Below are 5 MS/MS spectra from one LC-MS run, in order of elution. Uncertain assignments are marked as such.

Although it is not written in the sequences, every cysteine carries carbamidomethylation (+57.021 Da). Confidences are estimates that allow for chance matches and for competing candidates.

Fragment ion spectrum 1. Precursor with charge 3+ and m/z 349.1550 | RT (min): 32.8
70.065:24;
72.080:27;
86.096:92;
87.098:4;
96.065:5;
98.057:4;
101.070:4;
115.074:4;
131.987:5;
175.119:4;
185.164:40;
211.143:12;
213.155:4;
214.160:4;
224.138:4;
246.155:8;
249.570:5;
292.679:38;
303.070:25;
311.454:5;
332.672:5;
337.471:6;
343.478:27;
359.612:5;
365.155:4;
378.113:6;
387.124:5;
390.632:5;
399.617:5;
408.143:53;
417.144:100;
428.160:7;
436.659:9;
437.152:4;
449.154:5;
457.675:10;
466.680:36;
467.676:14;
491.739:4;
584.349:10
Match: no confident match
Observed mass: 1044.443 Da

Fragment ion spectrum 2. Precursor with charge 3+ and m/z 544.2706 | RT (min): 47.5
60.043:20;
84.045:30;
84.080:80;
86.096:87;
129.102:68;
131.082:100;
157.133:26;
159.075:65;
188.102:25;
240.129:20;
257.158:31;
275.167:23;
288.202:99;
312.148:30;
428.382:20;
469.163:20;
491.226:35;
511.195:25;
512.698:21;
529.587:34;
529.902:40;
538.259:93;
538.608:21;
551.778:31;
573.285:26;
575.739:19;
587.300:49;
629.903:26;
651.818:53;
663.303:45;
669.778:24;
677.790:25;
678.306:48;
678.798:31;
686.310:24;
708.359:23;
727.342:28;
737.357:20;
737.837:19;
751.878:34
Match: QSLEALRDDEADIR, fairly high, 85%
Precursor error: -3.6 ppm; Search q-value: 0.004; Organism: Haloferax mediterranei; Observed mass: 1629.790 Da
Fragment annotation: {"60.04": "imm. S", "84.05": "imm. E-H2O", "86.10": "imm. L/I", "188.10": "a2", "288.20": "y2", "551.78": "y9^2", "587.30": "y10^2", "651.82": "y11^2", "663.30": "b12-H2O^2", "708.36": "y12^2", "751.88": "y13^2"}

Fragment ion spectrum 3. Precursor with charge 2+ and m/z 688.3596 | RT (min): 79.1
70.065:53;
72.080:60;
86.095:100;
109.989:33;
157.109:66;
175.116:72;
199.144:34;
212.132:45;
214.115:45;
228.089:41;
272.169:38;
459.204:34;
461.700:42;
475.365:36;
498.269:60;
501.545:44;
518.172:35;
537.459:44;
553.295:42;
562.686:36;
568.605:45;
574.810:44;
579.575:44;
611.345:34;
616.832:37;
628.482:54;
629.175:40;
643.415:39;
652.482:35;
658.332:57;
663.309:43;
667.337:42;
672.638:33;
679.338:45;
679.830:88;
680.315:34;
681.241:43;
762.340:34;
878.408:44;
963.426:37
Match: not identified
Observed mass: 1374.705 Da

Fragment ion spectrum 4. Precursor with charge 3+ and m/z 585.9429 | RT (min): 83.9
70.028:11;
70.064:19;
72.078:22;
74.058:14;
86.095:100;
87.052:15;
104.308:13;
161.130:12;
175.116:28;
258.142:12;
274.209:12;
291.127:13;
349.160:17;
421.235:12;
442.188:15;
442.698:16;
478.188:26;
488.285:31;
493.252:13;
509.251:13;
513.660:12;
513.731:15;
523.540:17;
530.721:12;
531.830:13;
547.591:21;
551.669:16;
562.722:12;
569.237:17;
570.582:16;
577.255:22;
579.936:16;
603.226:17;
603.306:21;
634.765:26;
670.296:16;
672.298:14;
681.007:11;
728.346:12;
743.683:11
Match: unassigned
Observed mass: 1754.807 Da

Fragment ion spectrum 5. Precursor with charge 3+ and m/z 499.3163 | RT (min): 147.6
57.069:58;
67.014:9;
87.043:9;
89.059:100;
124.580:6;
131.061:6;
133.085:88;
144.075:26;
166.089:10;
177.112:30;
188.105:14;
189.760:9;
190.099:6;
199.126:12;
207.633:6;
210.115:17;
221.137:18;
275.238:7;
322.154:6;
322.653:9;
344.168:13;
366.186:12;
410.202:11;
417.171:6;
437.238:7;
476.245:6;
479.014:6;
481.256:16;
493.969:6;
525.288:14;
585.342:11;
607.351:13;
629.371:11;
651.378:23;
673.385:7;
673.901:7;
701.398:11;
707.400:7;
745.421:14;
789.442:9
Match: none found
Observed mass: 1494.927 Da

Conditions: organism=Haloferax mediterranei ATCC 33500. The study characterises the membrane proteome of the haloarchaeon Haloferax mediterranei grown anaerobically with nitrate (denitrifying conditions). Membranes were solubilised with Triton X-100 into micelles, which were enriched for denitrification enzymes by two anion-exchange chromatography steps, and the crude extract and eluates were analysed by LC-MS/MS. The sample: strain: R-4 (ATCC 33500); material: membrane fraction (detergent micelles); genotype: wild type; treatment: anaerobic with 50 mM nitrate (denitrifying); time: 6 days anaerobic incubation; medium: 20% salt water with 0.5% yeast extract; extract: Triton X-100 solubilised membrane proteins; method: reversed-phase peptide LC, positive ESI QTOF, Auto MS/MS. Protease used: trypsin. Fragmentation used: CID.